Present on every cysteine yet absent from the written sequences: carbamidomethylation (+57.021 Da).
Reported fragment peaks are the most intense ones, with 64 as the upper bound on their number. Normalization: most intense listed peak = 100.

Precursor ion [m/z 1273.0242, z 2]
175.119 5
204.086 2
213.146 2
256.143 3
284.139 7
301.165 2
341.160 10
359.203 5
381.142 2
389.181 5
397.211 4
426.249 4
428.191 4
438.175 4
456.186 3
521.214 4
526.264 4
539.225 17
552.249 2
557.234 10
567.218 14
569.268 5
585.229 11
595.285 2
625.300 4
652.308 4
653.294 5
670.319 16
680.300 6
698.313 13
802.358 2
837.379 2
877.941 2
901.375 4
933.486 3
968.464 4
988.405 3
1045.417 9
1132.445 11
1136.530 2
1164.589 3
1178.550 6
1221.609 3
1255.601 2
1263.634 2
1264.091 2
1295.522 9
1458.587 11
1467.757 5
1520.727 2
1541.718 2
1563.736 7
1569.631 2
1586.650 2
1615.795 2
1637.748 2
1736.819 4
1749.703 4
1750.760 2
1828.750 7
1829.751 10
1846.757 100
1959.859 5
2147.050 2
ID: EDGPWIPYQYYSGSCENTYSK via the M+1 peak, good
Calculated monoisotopic mass: 2543.0587 Da; Explained intensity: 68%; From protein: Laminin subunit gamma-1 (LAMC1, P11047); Location: 168-188; Neutral mass: 2544.034 Da (M+1 peak)
Annotation:
175.119 5 none
204.086 2 none
213.146 2 none
256.143 3 int(PW-CO)
284.139 7 int(PW)
301.165 2 none
341.160 10 int(GPW)
359.203 5 none
381.142 2 b4-H2O
389.181 5 int(PYQ)
397.211 4 y3
426.249 4 none
428.191 4 none
438.175 4 none
456.186 3 int(DGPW)
521.214 4 none
526.264 4 none
539.225 17 none
552.249 2 int(PYQY)
557.234 10 a5
567.218 14 b5-H2O
569.268 5 none
585.229 11 b5
595.285 2 none
625.300 4 none
652.308 4 none
653.294 5 none
670.319 16 a6
680.300 6 b6-H2O
698.313 13 b6
802.358 2 none
837.379 2 none
877.941 2 none
901.375 4 y7
933.486 3 none
968.464 4 none
988.405 3 y8
1045.417 9 y9
1132.445 11 y10
1136.530 2 none
1164.589 3 none
1178.550 6 none
1221.609 3 none
1255.601 2 none
1263.634 2 none
1264.091 2 none
1295.522 9 y11
1458.587 11 y12
1467.757 5 none
1520.727 2 none
1541.718 2 none
1563.736 7 none
1569.631 2 y13-NH3
1586.650 2 y13
1615.795 2 none
1637.748 2 none
1736.819 4 none
1749.703 4 y14
1750.760 2 none
1828.750 7 y15-H2O
1829.751 10 y15-NH3
1846.757 100 y15
1959.859 5 y16
2147.050 2 none

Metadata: The sample was taken from Homo sapiens. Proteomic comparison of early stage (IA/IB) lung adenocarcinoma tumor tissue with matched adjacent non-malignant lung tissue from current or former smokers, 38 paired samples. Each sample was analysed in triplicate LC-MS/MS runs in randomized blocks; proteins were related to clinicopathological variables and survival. Conditions of this sample: material: lung tissue; clinical group: lung adenocarcinoma tumor; method: nanoLC-MS/MS, Q Exactive Plus, data-dependent, label-free. Cleavage enzyme: trypsin. Fragmentation by HCD.